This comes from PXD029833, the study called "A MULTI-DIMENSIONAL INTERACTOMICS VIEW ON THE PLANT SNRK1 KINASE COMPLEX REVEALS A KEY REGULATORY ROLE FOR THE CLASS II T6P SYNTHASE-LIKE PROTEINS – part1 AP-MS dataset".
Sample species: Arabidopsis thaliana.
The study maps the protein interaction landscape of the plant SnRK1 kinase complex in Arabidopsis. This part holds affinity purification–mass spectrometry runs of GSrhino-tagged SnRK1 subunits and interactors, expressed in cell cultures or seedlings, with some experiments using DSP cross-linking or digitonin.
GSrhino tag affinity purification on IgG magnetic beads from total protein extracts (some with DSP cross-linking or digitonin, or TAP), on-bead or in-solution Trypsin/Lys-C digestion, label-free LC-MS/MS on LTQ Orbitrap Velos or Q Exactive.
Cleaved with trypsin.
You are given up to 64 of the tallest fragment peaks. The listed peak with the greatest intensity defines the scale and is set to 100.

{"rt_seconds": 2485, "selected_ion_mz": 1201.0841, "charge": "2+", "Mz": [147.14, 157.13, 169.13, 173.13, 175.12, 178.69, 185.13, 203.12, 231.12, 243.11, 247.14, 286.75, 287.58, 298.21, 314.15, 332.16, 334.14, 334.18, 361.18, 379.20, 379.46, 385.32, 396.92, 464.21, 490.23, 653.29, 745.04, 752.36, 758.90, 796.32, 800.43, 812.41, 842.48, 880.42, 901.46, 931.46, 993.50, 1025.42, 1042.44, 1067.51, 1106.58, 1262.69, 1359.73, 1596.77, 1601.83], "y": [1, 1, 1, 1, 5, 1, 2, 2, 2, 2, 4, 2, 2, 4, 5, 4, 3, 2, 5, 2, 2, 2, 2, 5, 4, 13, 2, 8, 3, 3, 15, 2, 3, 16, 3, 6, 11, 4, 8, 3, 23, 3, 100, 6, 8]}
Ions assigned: 175.12 y1, 243.11 int NQ, 247.14 b2, 334.18 b3, 361.18 y3, 490.23 y4, 653.29 y5, 752.36 y6, 880.42 y7, 993.50 y8, 1025.42 b9-NH3, 1042.44 b9, 1106.58 y9, 1262.69 y11, 1359.73 y12, 1601.83 y14
Possible peptides:
1. VFSTYSDNQPGVLIQVYEGER [confident]
Calculated monoisotopic mass: 2400.1598 Da
Cleavages seen: 13 of 20
Neutral mass: 2400.154 Da
Cleavage: one end was not made by the enzyme